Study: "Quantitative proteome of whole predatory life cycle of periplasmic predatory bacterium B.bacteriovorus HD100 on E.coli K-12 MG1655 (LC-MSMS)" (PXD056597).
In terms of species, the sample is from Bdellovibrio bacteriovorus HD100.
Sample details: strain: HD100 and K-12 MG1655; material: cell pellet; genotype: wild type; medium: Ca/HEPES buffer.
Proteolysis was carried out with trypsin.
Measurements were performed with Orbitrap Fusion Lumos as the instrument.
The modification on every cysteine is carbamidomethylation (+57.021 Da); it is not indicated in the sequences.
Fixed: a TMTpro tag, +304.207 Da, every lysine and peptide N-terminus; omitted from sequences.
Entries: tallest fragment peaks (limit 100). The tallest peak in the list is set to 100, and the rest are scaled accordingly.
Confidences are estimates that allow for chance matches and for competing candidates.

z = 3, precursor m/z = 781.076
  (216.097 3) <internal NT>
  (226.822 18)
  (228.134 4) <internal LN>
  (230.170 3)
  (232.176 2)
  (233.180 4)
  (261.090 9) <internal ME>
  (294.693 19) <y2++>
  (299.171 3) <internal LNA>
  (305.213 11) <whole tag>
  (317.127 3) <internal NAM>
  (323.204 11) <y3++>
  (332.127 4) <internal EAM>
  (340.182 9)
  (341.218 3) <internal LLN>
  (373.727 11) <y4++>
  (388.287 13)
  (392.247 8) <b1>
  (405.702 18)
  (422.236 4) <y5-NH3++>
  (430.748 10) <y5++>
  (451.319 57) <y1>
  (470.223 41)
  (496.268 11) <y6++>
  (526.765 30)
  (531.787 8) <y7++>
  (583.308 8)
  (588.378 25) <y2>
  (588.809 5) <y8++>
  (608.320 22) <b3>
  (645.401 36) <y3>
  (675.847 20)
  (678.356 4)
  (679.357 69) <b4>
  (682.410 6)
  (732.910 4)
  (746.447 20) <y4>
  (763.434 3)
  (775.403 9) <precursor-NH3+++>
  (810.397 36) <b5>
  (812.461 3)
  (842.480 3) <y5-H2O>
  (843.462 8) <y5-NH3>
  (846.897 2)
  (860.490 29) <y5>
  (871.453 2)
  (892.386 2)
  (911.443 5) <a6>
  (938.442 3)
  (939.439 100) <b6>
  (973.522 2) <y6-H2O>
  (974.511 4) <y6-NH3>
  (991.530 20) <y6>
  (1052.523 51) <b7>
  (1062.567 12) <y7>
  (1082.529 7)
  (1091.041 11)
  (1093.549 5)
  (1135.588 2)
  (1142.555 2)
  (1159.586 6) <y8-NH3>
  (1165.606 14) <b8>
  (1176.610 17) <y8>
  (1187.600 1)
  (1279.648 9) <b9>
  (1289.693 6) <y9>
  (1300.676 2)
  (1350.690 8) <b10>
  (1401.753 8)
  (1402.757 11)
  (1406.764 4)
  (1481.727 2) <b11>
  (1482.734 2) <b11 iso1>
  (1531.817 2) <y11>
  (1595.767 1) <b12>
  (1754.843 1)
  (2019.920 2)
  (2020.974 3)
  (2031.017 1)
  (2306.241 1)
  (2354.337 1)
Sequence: SSEAMELLNAMNTGHK
Confidence: 0.99
Runners-up: n/a
Intensity explained: 73%; Protein match: Pilus assembly protein (B9G79_14540, A0A1Z3NB73); Position in protein: 228-243; Observed mass: 2340.206 Da